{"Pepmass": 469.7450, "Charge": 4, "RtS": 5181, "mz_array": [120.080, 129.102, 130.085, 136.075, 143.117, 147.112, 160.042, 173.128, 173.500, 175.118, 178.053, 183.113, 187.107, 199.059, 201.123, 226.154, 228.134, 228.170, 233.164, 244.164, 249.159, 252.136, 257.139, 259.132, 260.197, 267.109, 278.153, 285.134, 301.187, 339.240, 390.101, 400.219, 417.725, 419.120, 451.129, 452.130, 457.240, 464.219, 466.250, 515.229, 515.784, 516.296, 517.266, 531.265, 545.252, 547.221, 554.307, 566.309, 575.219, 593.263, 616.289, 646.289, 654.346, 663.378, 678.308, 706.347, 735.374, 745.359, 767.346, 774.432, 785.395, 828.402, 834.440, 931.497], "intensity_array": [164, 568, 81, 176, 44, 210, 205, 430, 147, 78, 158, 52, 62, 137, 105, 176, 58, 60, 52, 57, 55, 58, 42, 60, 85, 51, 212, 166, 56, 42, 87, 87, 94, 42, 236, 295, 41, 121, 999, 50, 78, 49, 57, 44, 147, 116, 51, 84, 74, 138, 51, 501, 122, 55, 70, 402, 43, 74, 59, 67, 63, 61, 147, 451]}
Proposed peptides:
1. VKGDMDVTVPKIEGEMK [almost certain, 99%]
Backbone bonds with an ion: 14 of 16
Protein: AHNAK nucleoprotein (Ahnak, E9Q616)
Precursor neutral mass: 1874.951 Da
Order not shown by the fragments: V1-K2, G3-D4
Peak assignments: {"466.250": "y8++", "129.102": "y1-H2O", "646.289": "b6", "931.497": "y8", "173.128": "VT-CO internal", "706.347": "y6", "278.153": "y2", "147.112": "y1", "226.154": "PK internal", "834.440": "y7", "593.263": "y5", "654.346": "PKIEGE internal", "464.219": "y4", "201.123": "VT internal", "417.725": "y7++", "400.219": "b4", "566.309": "y10++", "130.085": "y1-NH3", "515.784": "y9++", "745.359": "b7", "828.402": "b8-H2O", "228.170": "b2", "183.113": "VT-H2O internal", "531.265": "b5", "735.374": "b14++", "339.240": "PKI internal", "457.240": "y8-H2O++"}

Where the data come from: The sample was obtained from Mus musculus. Cells lysed in 4% sodium deoxycholate, reduced with DTT, alkylated with iodoacetamide, trypsin digested overnight, SDC removed by TFA precipitation, desalted on Oasis HLB µElution plate; LC-MS/MS on Orbitrap Fusion Lumos. Cleavage enzyme: trypsin. Data were collected with HCD fragmentation on Orbitrap Fusion Lumos.